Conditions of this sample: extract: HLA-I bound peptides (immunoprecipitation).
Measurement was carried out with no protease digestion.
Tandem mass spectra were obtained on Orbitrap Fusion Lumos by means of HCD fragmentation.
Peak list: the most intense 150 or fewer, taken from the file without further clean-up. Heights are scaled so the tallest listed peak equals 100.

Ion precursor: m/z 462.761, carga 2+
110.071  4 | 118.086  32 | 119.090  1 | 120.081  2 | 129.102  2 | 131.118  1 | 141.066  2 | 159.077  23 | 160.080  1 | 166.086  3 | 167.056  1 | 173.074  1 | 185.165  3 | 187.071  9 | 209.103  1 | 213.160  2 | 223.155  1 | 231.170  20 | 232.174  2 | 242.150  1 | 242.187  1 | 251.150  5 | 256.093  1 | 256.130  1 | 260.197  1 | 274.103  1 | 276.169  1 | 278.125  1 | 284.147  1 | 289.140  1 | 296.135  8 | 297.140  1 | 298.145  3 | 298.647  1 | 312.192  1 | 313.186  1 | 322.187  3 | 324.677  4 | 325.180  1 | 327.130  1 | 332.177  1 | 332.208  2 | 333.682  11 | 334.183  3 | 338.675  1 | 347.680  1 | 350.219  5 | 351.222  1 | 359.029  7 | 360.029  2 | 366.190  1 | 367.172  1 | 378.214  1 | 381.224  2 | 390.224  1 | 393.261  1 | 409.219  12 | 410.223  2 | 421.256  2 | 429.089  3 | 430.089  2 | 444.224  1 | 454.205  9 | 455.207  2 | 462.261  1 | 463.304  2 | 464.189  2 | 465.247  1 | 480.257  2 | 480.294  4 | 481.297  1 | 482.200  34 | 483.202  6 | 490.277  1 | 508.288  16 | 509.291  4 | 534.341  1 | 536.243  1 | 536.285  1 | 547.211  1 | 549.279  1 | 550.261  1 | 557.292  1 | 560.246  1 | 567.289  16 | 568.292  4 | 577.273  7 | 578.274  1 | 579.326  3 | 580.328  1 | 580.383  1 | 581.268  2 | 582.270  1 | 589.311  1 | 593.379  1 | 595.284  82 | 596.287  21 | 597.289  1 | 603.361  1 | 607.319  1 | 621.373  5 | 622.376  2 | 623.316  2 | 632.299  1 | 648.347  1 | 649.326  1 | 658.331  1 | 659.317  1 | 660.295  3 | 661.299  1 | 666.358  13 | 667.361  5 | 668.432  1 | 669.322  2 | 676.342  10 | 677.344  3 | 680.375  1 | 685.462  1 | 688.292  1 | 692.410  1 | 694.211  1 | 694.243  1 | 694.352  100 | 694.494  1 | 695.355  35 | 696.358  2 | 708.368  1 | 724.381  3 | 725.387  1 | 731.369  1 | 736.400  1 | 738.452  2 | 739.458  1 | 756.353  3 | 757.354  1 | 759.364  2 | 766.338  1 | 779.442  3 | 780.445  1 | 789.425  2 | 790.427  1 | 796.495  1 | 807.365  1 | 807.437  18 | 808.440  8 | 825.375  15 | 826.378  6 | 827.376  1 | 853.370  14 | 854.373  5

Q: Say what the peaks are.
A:
* 118.086 = y1 +V
* 231.170 = y2 +I
* 580.383 = y5 +HLV
* 738.452 = y7 +SA
* 187.071 = b2 +DA
* 274.103 = b3 +S
* 482.200 = b5 +AH
* 595.284 = b6 +L
* 298.145 = b6^2
* 694.352 = b7 +V
* 347.680 = b7^2
* 807.437 = b8 +I
* 213.160 = y2-18
* 256.093 = b3-18
* 327.130 = b4-18
* 577.273 = b6-18
* 289.140 = b6-18^2
* 676.342 = b7-18
* 338.675 = b7-18^2
* 789.425 = b8-18
* 159.077 = a2
* 454.205 = a5
* 567.289 = a6
* 666.358 = a7
* 779.442 = a8
* 209.103 = AH internal
* 223.155 = HL-28 internal
* 251.150 = HL internal
* 278.125 = SAH-18 internal
* 296.135 = SAH internal
* 322.187 = AHL internal
* 350.219 = HLV internal
* 367.172 = ASAH internal
* 409.219 = SAHL internal
* 421.256 = AHLV internal
* 463.304 = HLVI internal
* 110.071 = imm. H
* 119.090 = y1 iso1
* 160.080 = a2 iso1
* 232.174 = y2 iso1
* 297.140 = SAH internal iso1
* 298.647 = b6^2 iso1
* 351.222 = HLV internal iso1
* 410.223 = SAHL internal iso1
* 455.207 = a5 iso1
* 483.202 = b5 iso1
* 568.292 = a6 iso1
* 578.274 = b6-18 iso1
* 596.287 = b6 iso1
* 597.289 = b6 iso2
* 667.361 = a7 iso1
* 677.344 = b7-18 iso1
* 695.355 = b7 iso1
* 696.358 = b7 iso2
* 739.458 = y7 iso1
* 780.445 = a8 iso1
* 790.427 = b8-18 iso1
* 808.440 = b8 iso1

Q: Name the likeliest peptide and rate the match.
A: DASAHLVIV
ID confidence: very strong
Also possible: none

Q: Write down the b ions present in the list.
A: b2, b3, b5, b6, b7 and b8.

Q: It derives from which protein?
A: C-type lectin domain family 4 member G (CLEC4G, Q6UXB4), residues 195 to 203.